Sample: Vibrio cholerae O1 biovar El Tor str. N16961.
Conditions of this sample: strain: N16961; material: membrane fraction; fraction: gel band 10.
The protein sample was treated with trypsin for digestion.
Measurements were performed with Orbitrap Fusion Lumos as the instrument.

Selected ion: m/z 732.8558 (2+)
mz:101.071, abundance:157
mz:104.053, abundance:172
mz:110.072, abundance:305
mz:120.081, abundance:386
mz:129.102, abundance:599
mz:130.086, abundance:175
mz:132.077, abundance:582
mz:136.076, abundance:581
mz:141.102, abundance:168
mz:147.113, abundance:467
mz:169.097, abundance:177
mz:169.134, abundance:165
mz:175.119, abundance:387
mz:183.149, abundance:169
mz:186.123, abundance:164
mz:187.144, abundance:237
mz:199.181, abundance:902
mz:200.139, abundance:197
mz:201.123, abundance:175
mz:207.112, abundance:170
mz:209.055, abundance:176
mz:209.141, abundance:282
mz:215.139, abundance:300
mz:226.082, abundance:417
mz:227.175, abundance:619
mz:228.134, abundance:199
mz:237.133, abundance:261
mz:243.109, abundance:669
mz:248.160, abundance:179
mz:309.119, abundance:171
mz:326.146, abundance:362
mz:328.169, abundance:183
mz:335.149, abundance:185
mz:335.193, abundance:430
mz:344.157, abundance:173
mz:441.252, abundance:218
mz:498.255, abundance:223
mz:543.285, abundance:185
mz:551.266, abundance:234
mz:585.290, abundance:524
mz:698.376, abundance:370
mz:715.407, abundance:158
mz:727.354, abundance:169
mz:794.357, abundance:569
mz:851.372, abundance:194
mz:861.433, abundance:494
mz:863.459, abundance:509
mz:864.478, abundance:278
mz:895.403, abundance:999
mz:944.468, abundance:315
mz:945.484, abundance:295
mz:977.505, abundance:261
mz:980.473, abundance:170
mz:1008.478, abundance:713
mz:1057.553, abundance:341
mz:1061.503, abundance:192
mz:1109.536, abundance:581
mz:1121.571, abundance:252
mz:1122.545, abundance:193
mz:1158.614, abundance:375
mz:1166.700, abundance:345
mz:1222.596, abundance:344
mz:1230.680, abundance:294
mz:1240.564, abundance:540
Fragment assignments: 147.113 is y1, 248.160 is y2, 335.193 is y3, 498.255 is y4, 585.290 is y5, 698.376 is y6, 861.433 is y7, 1008.478 is y8, 1121.571 is y9, 1222.596 is y10, 243.109 is b2, 344.157 is b3, 129.102 is y1-H2O, 130.086 is y1-NH3, 944.468 is y8-CH4SO, 1057.553 is y9-CH4SO, 226.082 is b2-NH3, 326.146 is b3-H2O, 101.071 is imm Q, 104.053 is imm M, 136.076 is imm Y
Matches:
1. NQTLM[Oxidation]YLSYSTK | almost certain
Bonds covered: 10 of 11
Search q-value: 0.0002
Source protein: CreA protein (VC_A0800, Q9KLE6)
Organism: Vibrio cholerae
Observed mass: 1463.697 Da
Residues whose order the peaks leave open: N1-Q2